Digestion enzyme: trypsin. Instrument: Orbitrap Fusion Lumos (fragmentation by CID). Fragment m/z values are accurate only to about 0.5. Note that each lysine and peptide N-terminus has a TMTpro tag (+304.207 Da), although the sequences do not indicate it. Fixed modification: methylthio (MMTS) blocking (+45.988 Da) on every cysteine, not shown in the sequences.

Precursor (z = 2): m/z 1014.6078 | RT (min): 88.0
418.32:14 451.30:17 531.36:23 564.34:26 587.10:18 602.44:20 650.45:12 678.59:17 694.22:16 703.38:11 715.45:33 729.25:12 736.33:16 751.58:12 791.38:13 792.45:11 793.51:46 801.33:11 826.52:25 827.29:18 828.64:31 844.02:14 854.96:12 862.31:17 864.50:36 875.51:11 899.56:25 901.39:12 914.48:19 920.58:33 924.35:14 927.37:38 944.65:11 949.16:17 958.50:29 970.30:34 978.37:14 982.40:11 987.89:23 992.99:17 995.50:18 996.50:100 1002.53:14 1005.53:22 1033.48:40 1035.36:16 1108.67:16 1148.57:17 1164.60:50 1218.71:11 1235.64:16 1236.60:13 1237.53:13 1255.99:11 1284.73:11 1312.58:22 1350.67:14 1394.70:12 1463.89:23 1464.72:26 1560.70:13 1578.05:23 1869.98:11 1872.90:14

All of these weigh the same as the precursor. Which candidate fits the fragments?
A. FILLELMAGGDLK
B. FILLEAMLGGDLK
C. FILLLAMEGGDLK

Pick A, FILLELMAGGDLK.

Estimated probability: 0.99
Fragment ions:
1164.60  b7
793.51  y5
1033.48  b6
864.50  y6
920.58  b5
1464.72  b11
564.34  y2
1463.89  y11
1578.05  b12
1005.53  prec-H2O++
995.50  y7
451.30  y1
678.59  b3
1108.67  y8
736.33  y4
1235.64  b8
1350.67  y10
1236.60  b8 M+1
791.38  b4
650.45  a3